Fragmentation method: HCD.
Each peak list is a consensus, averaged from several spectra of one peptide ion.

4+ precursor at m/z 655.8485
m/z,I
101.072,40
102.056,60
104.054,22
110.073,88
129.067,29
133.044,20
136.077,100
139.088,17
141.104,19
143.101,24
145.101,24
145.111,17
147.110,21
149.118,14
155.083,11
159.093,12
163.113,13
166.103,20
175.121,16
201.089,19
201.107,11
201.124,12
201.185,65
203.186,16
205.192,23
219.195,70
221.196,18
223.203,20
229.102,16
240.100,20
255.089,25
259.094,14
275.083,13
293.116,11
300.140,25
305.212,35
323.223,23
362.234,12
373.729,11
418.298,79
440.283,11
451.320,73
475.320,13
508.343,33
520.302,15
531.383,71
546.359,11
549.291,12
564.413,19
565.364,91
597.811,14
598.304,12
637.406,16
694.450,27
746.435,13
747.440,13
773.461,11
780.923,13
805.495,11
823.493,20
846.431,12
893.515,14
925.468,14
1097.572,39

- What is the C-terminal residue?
  K, that is, lysine.

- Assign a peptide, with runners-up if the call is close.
  [+304.2054]-LLYEC[+57.0215]NPMAFLAEQAGGK[+304.2054] - confident

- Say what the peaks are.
  m/z 136.077: immonium Y
m/z 565.364: y3
m/z 418.298: b1
m/z 451.320: y1
m/z 531.383: b2
m/z 102.056: immonium E
m/z 101.072: immonium Q
m/z 1097.572: b6
m/z 305.212: intact tag
m/z 508.343: y2
m/z 694.450: b3
m/z 300.140: internal PMA
m/z 104.054: immonium M
m/z 133.044: immonium C(cam)
m/z 823.493: b4
m/z 893.515: y6
m/z 747.440: y5-NH3

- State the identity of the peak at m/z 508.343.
  mz=508.343; ion=y2; description=the last 2 residues (GK), charge 1+